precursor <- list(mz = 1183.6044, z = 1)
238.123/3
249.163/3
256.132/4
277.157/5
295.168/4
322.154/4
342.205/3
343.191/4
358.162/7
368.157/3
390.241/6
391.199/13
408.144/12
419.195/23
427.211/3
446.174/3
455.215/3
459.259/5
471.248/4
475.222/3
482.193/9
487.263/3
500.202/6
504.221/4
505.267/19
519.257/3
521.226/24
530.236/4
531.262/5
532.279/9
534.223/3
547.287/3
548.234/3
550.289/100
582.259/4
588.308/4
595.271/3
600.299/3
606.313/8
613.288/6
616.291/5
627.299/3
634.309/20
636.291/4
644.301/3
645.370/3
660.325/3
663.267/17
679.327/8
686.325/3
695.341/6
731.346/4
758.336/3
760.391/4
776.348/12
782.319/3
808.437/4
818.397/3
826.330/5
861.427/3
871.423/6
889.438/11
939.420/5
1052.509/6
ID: YLIDEPSAYL [99%]
Modifications: none | Chemical formula: C56H82N10O18 | Monoisotopic mass: 1182.5809 Da | Bonds covered: 7 of 9 | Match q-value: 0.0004 | Measured neutral mass: 1182.597 Da | Stretches of unproven order: Y1-L2, P6-S7
Peak labels: [(295.168, "y2"), (550.289, "y5"), (679.327, "y6"), (277.157, "b2"), (390.241, "b3"), (505.267, "b4"), (634.309, "b5"), (818.397, "b7"), (889.438, "b8"), (1052.509, "b9"), (532.279, "y5-H2O"), (776.348, "y7-H2O"), (616.291, "b5-H2O"), (871.423, "b8-H2O"), (249.163, "a2"), (606.313, "a5"), (238.123, "int. PSA-H2O"), (256.132, "int. PSA"), (342.205, "int. LID"), (358.162, "int. IDE"), (419.195, "int. PSAY"), (455.215, "int. IDEP"), (471.248, "int. LIDE")]

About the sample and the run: This one is from Homo sapiens. The study asks how interferon-alpha changes the HLA class I peptide repertoire presented by pancreatic beta cells, relevant to type 1 diabetes. This dataset holds the validation arm: HLA-I-bound peptides eluted from untreated primary human islet preparations from two non-diabetic donors, each injected twice. Conditions of this sample: material: pancreatic islets; clinical group: non-diabetic donor; treatment: none (untreated); extract: HLA class I-bound peptides (W6/32 immunoprecipitation). A protease was not used on the sample before the peptides were measured. Mass spectrometer used: timsTOF SCP.